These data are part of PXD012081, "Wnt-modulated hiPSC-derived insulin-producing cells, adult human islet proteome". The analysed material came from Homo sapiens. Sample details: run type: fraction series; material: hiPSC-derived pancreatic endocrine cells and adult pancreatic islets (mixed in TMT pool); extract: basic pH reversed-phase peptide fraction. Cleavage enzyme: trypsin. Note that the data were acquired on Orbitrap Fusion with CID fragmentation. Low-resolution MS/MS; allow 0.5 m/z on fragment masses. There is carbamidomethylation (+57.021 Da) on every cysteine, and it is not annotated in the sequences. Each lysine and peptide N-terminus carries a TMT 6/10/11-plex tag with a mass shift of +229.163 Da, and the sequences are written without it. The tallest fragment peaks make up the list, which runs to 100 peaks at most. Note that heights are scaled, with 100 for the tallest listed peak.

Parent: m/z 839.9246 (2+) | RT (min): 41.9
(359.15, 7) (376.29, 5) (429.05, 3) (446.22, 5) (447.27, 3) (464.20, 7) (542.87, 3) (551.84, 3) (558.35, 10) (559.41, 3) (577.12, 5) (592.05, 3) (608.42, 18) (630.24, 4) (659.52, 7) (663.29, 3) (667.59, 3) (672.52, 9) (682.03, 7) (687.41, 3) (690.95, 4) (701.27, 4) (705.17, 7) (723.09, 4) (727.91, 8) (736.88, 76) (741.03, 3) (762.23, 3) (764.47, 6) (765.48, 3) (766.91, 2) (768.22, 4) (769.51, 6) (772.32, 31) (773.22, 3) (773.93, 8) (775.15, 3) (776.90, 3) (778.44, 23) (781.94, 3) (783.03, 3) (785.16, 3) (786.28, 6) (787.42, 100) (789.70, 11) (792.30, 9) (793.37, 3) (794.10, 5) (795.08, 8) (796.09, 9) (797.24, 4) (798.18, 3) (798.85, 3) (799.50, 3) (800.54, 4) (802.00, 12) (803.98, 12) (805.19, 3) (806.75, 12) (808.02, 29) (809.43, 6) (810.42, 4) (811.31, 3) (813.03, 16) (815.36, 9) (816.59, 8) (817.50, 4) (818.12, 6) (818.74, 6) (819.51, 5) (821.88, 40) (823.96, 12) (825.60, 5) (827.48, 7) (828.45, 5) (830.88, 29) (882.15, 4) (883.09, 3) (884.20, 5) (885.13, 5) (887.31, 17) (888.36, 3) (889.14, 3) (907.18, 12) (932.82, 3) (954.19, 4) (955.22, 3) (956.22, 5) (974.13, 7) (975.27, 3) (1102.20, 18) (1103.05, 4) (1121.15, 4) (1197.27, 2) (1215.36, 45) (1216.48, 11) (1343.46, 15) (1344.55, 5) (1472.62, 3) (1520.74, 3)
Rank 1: EAQTLDSQIQETS, very strong
Mods: only the fixed ones
Elemental formula: C66[13C]4H116N17[15N]O29
Precursor mass error: +5.1 ppm
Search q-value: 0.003
Protein: Microtubule-associated protein 4 (MAP4, P27816)
Location: 1139-1151
Species: Homo sapiens
Order not shown by the fragments: A2-Q3, T4-L5, T12-S13
Fragment ions: b1+ (359.15), y4+ (464.20), b3+ (558.35), b3+ isotope (559.41), y5+ (577.12), y6+ (705.17), b5+ (772.32), b5+ isotope (773.22), y7+ (792.30), y7+ isotope (793.37), p-H2O++ (830.88), b6+ (887.31), b6+ isotope (888.36), y8+ (907.18), b8+ (1102.20), b8+ isotope (1103.05), b9+ (1215.36), b9+ isotope (1216.48), b10+ (1343.46), b10+ isotope (1344.55), b11+ (1472.62)